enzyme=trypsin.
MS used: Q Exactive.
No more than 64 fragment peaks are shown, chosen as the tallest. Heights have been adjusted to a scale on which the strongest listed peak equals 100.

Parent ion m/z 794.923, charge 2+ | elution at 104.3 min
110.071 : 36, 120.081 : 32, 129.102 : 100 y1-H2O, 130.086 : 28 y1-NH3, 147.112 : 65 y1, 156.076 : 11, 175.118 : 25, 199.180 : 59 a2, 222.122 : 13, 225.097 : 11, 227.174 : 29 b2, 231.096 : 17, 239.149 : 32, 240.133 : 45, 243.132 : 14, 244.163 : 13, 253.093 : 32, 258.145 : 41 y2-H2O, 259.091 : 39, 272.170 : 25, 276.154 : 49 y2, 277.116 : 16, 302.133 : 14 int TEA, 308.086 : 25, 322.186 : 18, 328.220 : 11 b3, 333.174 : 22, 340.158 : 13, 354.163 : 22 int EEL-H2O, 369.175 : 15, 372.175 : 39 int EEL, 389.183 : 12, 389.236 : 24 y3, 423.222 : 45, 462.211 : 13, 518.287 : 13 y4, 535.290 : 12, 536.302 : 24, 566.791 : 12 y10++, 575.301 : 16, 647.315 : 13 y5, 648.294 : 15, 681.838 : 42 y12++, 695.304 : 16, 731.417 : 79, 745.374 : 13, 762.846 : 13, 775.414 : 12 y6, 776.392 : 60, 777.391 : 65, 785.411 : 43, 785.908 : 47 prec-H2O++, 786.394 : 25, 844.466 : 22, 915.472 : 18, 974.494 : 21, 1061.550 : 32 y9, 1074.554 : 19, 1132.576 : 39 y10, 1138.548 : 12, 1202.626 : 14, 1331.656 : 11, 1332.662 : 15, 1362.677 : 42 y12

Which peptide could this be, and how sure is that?
* IITEASAQKEELEK	99%

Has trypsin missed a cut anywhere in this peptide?
Yes: after K9 (1 in all).

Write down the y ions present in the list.
y1, y2, y3, y4, y5, y6, y9, y10 and y12.

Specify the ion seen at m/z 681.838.
The peak at m/z 681.838 comes from y12++, that is, the last 12 residues (TEASAQKEELEK), charge 2+.